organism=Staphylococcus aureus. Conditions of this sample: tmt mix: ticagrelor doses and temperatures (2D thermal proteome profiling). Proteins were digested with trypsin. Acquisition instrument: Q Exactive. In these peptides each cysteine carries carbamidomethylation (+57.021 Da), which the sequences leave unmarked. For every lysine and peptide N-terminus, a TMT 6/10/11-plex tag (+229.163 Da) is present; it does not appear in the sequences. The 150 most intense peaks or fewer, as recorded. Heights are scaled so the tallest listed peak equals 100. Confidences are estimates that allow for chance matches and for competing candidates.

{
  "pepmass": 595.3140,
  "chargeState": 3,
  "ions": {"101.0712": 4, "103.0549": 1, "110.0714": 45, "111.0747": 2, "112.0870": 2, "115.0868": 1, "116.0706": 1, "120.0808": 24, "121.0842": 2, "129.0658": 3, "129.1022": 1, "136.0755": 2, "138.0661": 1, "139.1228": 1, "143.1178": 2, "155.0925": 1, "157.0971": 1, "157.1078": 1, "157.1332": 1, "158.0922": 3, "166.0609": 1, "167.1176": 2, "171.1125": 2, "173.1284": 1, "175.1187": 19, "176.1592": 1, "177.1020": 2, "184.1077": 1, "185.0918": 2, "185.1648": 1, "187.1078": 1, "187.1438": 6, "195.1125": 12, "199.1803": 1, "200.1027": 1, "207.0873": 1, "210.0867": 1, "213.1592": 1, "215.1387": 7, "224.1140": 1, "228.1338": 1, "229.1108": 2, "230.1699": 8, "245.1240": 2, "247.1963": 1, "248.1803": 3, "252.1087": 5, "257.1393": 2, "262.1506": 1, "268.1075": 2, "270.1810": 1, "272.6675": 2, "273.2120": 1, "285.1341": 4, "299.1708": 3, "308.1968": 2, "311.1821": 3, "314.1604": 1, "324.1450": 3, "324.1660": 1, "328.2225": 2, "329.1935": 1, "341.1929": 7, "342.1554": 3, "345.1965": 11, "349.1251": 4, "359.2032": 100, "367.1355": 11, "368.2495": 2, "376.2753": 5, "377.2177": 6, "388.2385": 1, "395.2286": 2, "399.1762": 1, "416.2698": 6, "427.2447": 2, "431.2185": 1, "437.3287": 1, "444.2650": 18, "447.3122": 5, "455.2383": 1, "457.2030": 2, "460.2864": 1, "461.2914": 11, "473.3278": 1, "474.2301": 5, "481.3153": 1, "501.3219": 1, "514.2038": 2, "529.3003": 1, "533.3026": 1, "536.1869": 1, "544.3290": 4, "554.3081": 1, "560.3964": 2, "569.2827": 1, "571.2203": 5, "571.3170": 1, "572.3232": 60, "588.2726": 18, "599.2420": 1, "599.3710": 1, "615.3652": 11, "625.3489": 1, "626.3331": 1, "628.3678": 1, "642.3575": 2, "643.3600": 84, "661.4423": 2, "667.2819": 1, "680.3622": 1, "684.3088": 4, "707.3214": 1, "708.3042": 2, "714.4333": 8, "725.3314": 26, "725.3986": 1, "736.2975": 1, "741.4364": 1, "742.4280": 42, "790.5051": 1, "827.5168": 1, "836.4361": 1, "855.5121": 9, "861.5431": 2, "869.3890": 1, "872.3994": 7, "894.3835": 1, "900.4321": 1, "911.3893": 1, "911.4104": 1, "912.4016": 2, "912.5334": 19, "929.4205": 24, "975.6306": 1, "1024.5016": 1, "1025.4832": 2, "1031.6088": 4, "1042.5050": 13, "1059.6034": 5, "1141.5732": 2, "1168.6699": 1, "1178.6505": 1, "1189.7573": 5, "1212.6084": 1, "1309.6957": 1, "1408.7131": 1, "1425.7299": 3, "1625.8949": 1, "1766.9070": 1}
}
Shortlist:
  DVQAVLGFHNDPSR | high, 99%
Elemental formula: C75[13C]4H123N22[15N]O24; Calculated monoisotopic mass: 1782.9216 Da; Precursor mass error: -0.8 ppm; Bonds covered: 13 of 13; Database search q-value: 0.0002; Order not fixed by the main ion series: none
Peak labels: y(1) +R = 175.1187 | y(2) +S = 262.1506 | y(3) +P = 359.2032 | y(4) +D = 474.2301 | y(5) +N = 588.2726 | y(6) +H = 725.3314 | y(7) +F = 872.3994 | y(8) +G = 929.4205 | y(9) +L = 1042.5050 | y(10) +V = 1141.5732 | y(11) +A = 1212.6084 | b(1) +D = 345.1965 | b(2) +V = 444.2650 | b(3) +Q = 572.3232 | b(4) +A = 643.3600 | b(5) +V = 742.4280 | b(6) +L = 855.5121 | b(7) +G = 912.5334 | b(8) +F = 1059.6034 | b(11) +HND = 1425.7299 | y(1)-H2O = 157.1078 | y(1)-NH3 = 158.0922 | y(2)-NH3 = 245.1240 | y(3)-H2O = 341.1929 | y(4)-NH3 = 457.2030 | y(6)-H2O = 707.3214 | y(6)-NH3 = 708.3042 | y(8)-H2O = 911.4104 | y(8)-NH3 = 912.4016 | y(9)-H2O = 1024.5016 | y(9)-NH3 = 1025.4832 | b(3)-H2O = 554.3081 | b(4)-H2O = 625.3489 | b(4)-NH3 = 626.3331 | b(5)-NH3 = 725.3986 | b(9)-H2O = 1178.6505 | b(11)-NH3 = 1408.7131 | a(2) = 416.2698 | a(3) = 544.3290 | a(4) = 615.3652 | a(5) = 714.4333 | a(6) = 827.5168 | a(8) = 1031.6088 | internal AV-CO = 143.1178 | internal PS-CO = 157.0971 | internal AV = 171.1125 | internal PS = 185.0918 | internal VL-CO = 185.1648 | internal QA = 200.1027 | internal VL = 213.1592 | internal HN-CO = 224.1140 | internal VQ = 228.1338 | internal HN = 252.1087 | internal FH-CO = 257.1393 | internal VLG = 270.1810 | internal FH = 285.1341 | internal VQA = 299.1708 | internal GFH = 342.1554 | internal HND = 367.1355 | internal FHN = 399.1762 | internal LGFH = 455.2383 | internal FHND = 514.2038 | imm. Q = 101.0712 | imm. H = 110.0714 | imm. R-NH3 = 112.0870 | imm. F = 120.0808 | intact tag = 230.1699 | imm. H M+1 = 111.0747 | imm. F M+1 = 121.0842